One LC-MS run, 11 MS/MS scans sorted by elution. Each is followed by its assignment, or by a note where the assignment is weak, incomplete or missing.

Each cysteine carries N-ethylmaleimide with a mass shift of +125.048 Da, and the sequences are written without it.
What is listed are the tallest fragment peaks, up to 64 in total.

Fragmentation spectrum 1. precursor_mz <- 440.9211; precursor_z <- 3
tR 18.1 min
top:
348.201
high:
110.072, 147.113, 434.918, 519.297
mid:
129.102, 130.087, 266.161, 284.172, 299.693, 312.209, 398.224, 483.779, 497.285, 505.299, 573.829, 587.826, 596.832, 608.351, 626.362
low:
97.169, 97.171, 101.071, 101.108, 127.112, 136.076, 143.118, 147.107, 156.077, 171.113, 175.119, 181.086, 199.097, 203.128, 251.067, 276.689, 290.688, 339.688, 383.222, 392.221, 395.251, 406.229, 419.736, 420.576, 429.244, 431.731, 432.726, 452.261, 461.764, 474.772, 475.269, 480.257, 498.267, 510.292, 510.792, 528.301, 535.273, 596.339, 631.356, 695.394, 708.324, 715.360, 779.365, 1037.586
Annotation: y1 +K 147.113 | y2 +H 284.172 | y6 626.362 | b5^2 290.688 | b6 +N[Deamidated] 695.394 | b6^2 348.201 | b9^2 +GIT 483.779 | b10 +A 1037.586 | b10^2 519.297 | b11^2 +H 587.826 | y1-18 129.102 | y1-17 130.087 | y2-18 266.161 | y6-18 608.351 | y11-18^2 573.829 | b3-17 395.251 | b6-17^2 339.688 | b9-18^2 474.772 | b9-17^2 475.269 | b10-18^2 510.292 | precursor-18^3 434.918 | int. GI-28 143.118 | int. GI 171.113 | K immonium 101.108 | H immonium 110.072
Candidate sequences:
* RVRPAN[Deamidated]GITAHK (80%)
* other (20%)

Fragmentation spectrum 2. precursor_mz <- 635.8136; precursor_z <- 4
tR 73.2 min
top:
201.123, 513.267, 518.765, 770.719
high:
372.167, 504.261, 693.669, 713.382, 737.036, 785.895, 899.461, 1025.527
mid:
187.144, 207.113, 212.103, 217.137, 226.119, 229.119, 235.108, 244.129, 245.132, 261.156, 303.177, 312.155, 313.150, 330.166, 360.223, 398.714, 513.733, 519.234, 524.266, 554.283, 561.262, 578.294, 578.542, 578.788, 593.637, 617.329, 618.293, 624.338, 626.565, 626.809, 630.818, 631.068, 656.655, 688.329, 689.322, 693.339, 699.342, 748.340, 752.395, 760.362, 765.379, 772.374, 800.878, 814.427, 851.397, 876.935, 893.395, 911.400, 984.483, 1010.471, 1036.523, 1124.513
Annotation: y2 +QR 303.177 | y4 +EE 561.262 | y5 +Q 689.322 | y6 +A 760.362 | y8^2 +HE 513.733 | y14^2 876.935 | y16^2 +SQ 984.483 | y16^3 656.655 | b2 +DL 229.119 | b3 +T 330.166 | y6-17^2 372.167 | b3-18 312.155 | b5-18 554.283 | a2 201.123 | precursor-18^4 631.068
Candidate sequences:
* DLTLQ[Deamidated]SQKDNLKQHEAQEEQR picked at isotope +1 (70%)
* DLTLQSQKDNLKQHEAQEEQR picked at isotope +2 (10%)
* DLTLQSQ[Deamidated]KDNLKQHEAQEEQR picked at isotope +1 (5%)
* other (15%)

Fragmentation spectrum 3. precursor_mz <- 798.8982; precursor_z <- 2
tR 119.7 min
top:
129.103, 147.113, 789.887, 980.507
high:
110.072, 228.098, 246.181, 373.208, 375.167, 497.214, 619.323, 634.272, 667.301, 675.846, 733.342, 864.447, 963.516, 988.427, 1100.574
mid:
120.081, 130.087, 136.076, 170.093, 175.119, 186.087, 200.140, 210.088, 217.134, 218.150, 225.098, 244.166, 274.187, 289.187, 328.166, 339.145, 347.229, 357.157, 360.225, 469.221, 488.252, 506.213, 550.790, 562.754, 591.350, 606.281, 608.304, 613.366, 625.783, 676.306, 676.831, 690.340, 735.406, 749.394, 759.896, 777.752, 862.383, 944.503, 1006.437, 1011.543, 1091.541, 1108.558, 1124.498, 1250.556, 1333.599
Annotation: y1 +K 147.113 | y2 +V 246.181 | y3 +T 347.229 | y5 +PF 591.350 | y7 +GS 735.406 | y8 +E 864.447 | y9 +V 963.516 | y10 +H 1100.574 | y10^2 550.790 | y11^2 +H 619.323 | y12^2 +D 676.831 | b4 497.214 | b5 +H 634.272 | b6 +V 733.342 | b7 +E 862.383 | b9 +GS 1006.437 | b11 +PF 1250.556 | b11^2 625.783 | b12^2 +T 676.306 | y1-18 129.103 | y1-17 130.087 | b9-18 988.427 | b12-18 1333.599 | b12-18^2 667.301 | a2 217.134 | a4 469.221 | a5 606.281 | precursor-18^2 789.887 | H immonium 110.072 | F immonium 120.081
Candidate sequences:
* [Delta:H(2)C(2)]-FADHHVEGSPFTVK (85%)
* other (15%)
PTMs: an acetaldehyde adduct on the N-terminus; Calculated monoisotopic mass: 1595.7732 Da; Mass error: +5.4 ppm; Share of listed intensity explained: 59%; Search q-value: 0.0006

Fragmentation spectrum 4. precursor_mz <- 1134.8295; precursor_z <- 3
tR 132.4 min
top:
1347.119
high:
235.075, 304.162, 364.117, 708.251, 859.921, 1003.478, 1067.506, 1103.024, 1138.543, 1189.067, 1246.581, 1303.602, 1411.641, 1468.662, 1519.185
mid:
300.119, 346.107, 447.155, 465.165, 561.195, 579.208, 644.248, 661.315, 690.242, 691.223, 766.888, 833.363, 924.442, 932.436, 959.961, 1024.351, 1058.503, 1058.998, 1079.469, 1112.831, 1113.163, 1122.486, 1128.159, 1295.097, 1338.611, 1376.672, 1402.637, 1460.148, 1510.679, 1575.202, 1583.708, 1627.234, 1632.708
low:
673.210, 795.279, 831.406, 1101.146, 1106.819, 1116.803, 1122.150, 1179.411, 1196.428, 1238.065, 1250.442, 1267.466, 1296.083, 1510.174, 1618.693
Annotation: y2 +ER 304.162 | y5 +EID 661.315 | y7 +GD 833.363 | y8 +V 932.436 | y12 1376.672 | y13^2 +R 766.888 | y14^2 +E 831.406 | y15^2 +G 859.921 | y16^2 +E 924.442 | y17^2 +A 959.961 | y18^2 +S 1003.478 | y19^2 +Q 1067.506 | y20^2 +A 1103.024 | y21^2 +A 1138.543 | y22^2 +T 1189.067 | y23^2 +D 1246.581 | y24^2 +N 1303.602 | y25^2 +S 1347.119 | y26^2 +E 1411.641 | y27^2 +N 1468.662 | y28^2 +T 1519.185 | y29^2 +E 1583.708 | y30^2 +S 1627.234 | b2 +M[Oxidation]S 235.075 | b3 +E 364.117 | b4 +T 465.165 | b5 +N 579.208 | b6 +E 708.251 | b7 +S 795.279 | b9 +ND 1024.351 | b11 +TA 1196.428 | b12 +A 1267.466 | y19-18^2 1058.503 | y19-17^2 1058.998 | y23-17^2 1238.065 | y24-17^2 1295.097 | y25-17^2 1338.611 | y26-18^2 1402.637 | y27-17^2 1460.148 | y28-18^2 1510.174 | y28-17^2 1510.679 | y29-17^2 1575.202 | b3-64 300.119 | b3-18 346.107 | b4-18 447.155 | b5-18 561.195 | b6-64 644.248 | b6-18 690.242 | b6-17 691.223 | b11-17 1179.411 | b12-17 1250.442 | precursor-64^3 1112.831 | precursor-18^3 1128.159 | precursor-64^3 isotope 1113.163
Candidate sequences:
* M[Oxidation]SETNESNDTAAQSAEGERPSFLVGDEIDER picked at isotope +2 (99%)
PTMs: oxidation on M1; Calculated monoisotopic mass: 3399.4645 Da; Share of listed intensity explained: 95%; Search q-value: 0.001

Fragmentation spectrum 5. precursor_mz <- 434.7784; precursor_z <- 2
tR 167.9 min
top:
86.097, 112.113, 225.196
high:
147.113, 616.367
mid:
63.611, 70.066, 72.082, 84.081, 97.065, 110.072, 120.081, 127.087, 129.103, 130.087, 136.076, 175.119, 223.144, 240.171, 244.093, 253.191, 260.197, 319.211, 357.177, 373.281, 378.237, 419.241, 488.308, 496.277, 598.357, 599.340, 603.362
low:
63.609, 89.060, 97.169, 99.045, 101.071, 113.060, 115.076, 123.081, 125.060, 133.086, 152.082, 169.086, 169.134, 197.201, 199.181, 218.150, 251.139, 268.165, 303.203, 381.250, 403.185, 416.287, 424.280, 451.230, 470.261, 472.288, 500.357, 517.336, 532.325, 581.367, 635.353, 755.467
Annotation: no assignments
Candidate sequences: unknown

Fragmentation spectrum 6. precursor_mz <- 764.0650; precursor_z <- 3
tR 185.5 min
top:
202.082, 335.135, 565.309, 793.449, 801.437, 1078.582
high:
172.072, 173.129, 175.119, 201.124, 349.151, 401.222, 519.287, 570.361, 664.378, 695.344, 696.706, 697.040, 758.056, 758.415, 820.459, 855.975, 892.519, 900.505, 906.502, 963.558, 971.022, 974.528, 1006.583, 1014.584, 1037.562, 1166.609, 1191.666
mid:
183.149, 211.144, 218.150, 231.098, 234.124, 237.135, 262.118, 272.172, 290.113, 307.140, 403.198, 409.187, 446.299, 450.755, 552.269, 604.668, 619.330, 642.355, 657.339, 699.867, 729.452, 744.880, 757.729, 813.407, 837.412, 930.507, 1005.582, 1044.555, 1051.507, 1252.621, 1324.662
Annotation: y1 +R 175.119 | y5 565.309 | y6 +V 664.378 | y7 +H 801.437 | y7^2 401.222 | y8 +V 900.505 | y8^2 450.755 | y9 +H 1037.562 | y9^2 519.287 | y11^2 +FV 642.355 | y12^2 +D 699.867 | y14^2 +LK 820.459 | y15^2 +A 855.975 | y16^2 +T 906.502 | y17^2 +E 971.022 | y18^2 +F 1044.555 | y18^3 696.706 | b2 +SN 202.082 | b3 +F 349.151 | b11 1252.621 | b12^2 +H 695.344 | b13^2 +V 744.880 | b14^2 +H 813.407 | precursor-18^3 757.729 | precursor-17^3 758.056 | int. ET 231.098 | int. NF-28 234.124 | int. VH 237.135 | int. NF 262.118 | y18^3 isotope 697.040
Candidate sequences:
* SNFETALKDFVHVHVGVYAR picked at isotope +1 (99%)
PTMs: none; Calculated monoisotopic mass: 2288.1702 Da; Share of listed intensity explained: 51%; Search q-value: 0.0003

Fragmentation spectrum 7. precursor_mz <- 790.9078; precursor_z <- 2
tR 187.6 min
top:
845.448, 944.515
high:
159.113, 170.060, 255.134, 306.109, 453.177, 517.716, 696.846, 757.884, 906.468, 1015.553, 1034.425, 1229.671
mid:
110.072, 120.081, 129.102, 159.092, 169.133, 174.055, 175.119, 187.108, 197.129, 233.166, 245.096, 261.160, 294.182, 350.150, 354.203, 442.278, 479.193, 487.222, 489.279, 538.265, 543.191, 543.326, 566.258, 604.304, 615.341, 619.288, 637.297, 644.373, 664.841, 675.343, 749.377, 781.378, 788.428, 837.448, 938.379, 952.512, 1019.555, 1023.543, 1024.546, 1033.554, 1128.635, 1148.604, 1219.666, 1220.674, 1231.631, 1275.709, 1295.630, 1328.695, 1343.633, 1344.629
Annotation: y1 +R 175.119 | y4 +NTV 489.279 | y5 +D 604.304 | y6 +A 675.343 | y7 +L 788.428 | y8 +G 845.448 | y9 +V 944.515 | y10 +A 1015.553 | y11 +L 1128.635 | y12 +F 1275.709 | b2 +SW[Dioxidation] 306.109 | b3 +F 453.177 | b4 +L 566.258 | b5 +A 637.297 | b8 +VGL 906.468 | b5-18 619.288 | a4 538.265 | F immonium 120.081 | W immonium 159.092
Candidate sequences:
* SW[Dioxidation]FLAVGLADNTVR (90%)
PTMs: dioxidation on W2; Calculated monoisotopic mass: 1579.7995 Da; Mass error: +1.0 ppm; Share of listed intensity explained: 41%; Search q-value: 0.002

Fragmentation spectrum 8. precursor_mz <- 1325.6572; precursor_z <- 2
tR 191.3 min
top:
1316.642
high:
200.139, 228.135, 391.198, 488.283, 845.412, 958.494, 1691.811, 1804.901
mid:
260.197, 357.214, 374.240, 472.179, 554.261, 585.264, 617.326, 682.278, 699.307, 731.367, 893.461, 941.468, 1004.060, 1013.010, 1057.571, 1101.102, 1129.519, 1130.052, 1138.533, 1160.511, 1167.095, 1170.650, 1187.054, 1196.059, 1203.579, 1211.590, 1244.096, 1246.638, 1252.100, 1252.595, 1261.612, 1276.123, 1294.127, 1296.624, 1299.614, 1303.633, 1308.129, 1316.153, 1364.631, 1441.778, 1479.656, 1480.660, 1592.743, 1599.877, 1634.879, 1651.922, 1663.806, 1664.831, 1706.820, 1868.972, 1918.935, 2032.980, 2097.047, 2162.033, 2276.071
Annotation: y2 +IK 260.197 | y3 +N 374.240 | y4 +N 488.283 | y5 +E 617.326 | y6 +N 731.367 | y7 +N 845.412 | y8 +L 958.494 | y9 +V 1057.571 | y10 +L 1170.650 | y12 +RD 1441.778 | y14 +PI 1651.922 | y18^2 1130.052 | y19^2 +Y 1211.590 | b2 +NI 228.135 | b3 +Y 391.198 | b4 +Y 554.261 | b10 1364.631 | b11 +D 1479.656 | b12 +L 1592.743 | b13 +V 1691.811 | b14 +L 1804.901 | b15 +N 1918.935 | b16 +N 2032.980 | b17 +E 2162.033 | b18 +N 2276.071 | b18^2 1138.533 | b20^2 +NI 1252.100 | y3-17 357.214 | y8-17 941.468 | y14-17 1634.879 | b19-17^2 1187.054 | a2 200.139 | a13 1663.806 | precursor-18^2 1316.153 | precursor-17^2 1316.642 | int. NNEN 472.179 | b20^2 isotope 1252.595 | b11 isotope 1480.660
Candidate sequences:
* NIYYCSEPIRDLVLNNENNIK picked at isotope +1 (99%)
PTMs: only the fixed ones; Calculated monoisotopic mass: 2648.2905 Da; Share of listed intensity explained: 76%; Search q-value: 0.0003

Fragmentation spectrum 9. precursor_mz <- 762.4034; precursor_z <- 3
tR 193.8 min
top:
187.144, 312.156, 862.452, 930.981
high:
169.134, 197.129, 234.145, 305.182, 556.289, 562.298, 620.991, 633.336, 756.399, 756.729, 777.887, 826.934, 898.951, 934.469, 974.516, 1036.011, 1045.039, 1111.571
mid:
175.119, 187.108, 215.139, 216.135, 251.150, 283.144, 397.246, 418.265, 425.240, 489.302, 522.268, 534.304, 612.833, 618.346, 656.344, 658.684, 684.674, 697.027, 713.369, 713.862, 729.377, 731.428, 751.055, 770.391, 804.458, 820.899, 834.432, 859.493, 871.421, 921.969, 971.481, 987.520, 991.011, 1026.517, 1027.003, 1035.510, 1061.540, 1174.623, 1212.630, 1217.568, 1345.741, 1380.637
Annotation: y2 +SK 234.145 | y3 +A 305.182 | y4 +L 418.265 | y5 +A 489.302 | y6 +E 618.346 | y7 +I 731.428 | y8 +Q 859.493 | y9 +D 974.516 | y10 +H 1111.571 | y10^2 556.289 | y11^2 +L 612.833 | y13^2 +SN 713.369 | y14^2 +N 770.391 | y15^2 +L 826.934 | y16^2 +A 862.452 | y17^2 +H 930.981 | y18^2 +L 987.520 | y18^3 658.684 | y19^2 +D 1045.039 | y19^3 697.027 | b2 +[Delta:H(2)C(2)]-VA 197.129 | b3 +D 312.156 | b4 +L 425.240 | b5 +H 562.298 | b6 +A 633.336 | b10 1061.540 | b11 +L 1174.623 | b12^2 +H 656.344 | b13^2 +D 713.862 | b14^2 +Q 777.887 | b15^2 +I 834.432 | b16^2 +E 898.951 | b17^2 +A 934.469 | b18^2 +L 991.011 | y2-18 216.135 | y17-18^2 921.969 | b10-18^2 522.268 | a2 169.134 | a4 397.246 | a5 534.304 | precursor-18^3 756.399 | precursor-17^3 756.729 | int. LH 251.150
Candidate sequences:
* [Delta:H(2)C(2)]-VADLHALNSNLHDQIEALASK (75%)
* other (25%)

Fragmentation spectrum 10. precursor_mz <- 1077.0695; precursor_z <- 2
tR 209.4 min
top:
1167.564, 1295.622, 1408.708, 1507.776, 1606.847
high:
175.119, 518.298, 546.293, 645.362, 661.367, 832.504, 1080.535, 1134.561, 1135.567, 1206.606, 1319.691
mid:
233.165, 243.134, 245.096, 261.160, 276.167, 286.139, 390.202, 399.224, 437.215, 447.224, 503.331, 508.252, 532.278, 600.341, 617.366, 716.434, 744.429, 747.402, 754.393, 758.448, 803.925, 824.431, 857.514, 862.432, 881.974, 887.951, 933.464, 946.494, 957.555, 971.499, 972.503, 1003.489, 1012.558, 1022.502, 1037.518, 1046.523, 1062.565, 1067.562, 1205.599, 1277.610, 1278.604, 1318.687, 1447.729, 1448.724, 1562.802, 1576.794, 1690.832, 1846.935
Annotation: y1 +R 175.119 | y4 +SLK 503.331 | y6 +ED 747.402 | y7 +D 862.432 | y8 +A 933.464 | y9 +F 1080.535 | y10 +S 1167.564 | y11 +Q 1295.622 | y12 +L 1408.708 | y13 +V 1507.776 | y13^2 754.393 | y14 +V 1606.847 | y14^2 803.925 | y16^2 +GV 881.974 | y17^2 +E 946.494 | b2 +FL 261.160 | b3 +E 390.202 | b4 +G 447.224 | b5 +V 546.293 | b6 +V 645.362 | b7 +V 744.429 | b8 +L 857.514 | y5-18 600.341 | y11-18 1277.610 | y11-17 1278.604 | a2 233.165 | a5 518.298 | a6 617.366 | a7 716.434 | precursor-18^2 1067.562 | int. LE 243.134 | int. EGV 286.139 | int. LEGV 399.224
Candidate sequences:
* FLEGVVVLQSFADEDSLKR picked at isotope +1 (99%)
PTMs: none; Calculated monoisotopic mass: 2151.1212 Da; Share of listed intensity explained: 64%; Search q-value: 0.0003

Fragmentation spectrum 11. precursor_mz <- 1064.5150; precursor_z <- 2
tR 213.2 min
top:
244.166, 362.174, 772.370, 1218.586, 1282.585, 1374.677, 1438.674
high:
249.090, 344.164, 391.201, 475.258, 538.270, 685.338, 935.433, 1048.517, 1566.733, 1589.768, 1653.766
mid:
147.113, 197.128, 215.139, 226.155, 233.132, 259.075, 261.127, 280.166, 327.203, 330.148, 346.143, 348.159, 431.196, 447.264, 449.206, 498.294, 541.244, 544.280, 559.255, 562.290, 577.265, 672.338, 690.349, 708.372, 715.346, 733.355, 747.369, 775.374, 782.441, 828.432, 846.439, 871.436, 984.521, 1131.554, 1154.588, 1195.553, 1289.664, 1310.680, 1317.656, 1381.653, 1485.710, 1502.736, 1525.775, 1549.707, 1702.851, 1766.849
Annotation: y1 +K 147.113 | y2 +P 244.166 | y9 1195.553 | y10 +S 1282.585 | y11 +V 1381.653 | y12 +G 1438.674 | y13 +Q 1566.733 | y14 +S 1653.766 | y15 +L 1766.849 | b2 +IT 215.139 | b3 +M[Oxidation] 362.174 | b4 +L 475.258 | b5 +S 562.290 | b6 +Q 690.349 | b7 +G 747.369 | b8 +V 846.439 | y2-18 226.155 | y13-17 1549.707 | b2-18 197.128 | b3-18 344.164 | b5-64 498.294 | b5-18 544.280 | b6-18 672.338 | b8-64 782.441 | b8-18 828.432 | a4 447.264 | int. M[Oxidation]L-28 233.132 | int. TM[Oxidation] 249.090 | int. M[Oxidation]L 261.127 | int. M[Oxidation]LS-18 330.148 | int. M[Oxidation]LS 348.159 | int. TM[Oxidation]LS 449.206
Candidate sequences:
* ITM[Oxidation]LSQGVSMLYSFFM[Dioxidation]PK (45%)
* ITM[Oxidation]LSQGVSM[Dioxidation]LYSFFMPK (40%)
* other (15%)

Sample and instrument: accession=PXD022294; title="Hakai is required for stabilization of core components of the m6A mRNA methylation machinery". The sample is from Drosophila melanogaster. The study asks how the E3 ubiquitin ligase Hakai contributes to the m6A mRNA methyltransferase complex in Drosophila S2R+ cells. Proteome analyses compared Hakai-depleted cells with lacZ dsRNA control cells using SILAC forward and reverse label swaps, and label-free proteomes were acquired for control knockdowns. S2R+ cells depleted by dsRNA over 6 days, MG132 for 6 h before RIPA lysis; SILAC heavy/light lysates mixed 1:1, in-gel trypsin digestion, C18 StageTips; LC-MS/MS on Q Exactive Plus, MaxQuant quantification. Recorded for this sample: strain: S2R+; material: cells; genotype: control knockdown (lacZ dsRNA). The proteins had been digested by trypsin. For these measurements the instrument was Q Exactive Plus and fragmentation was done by HCD.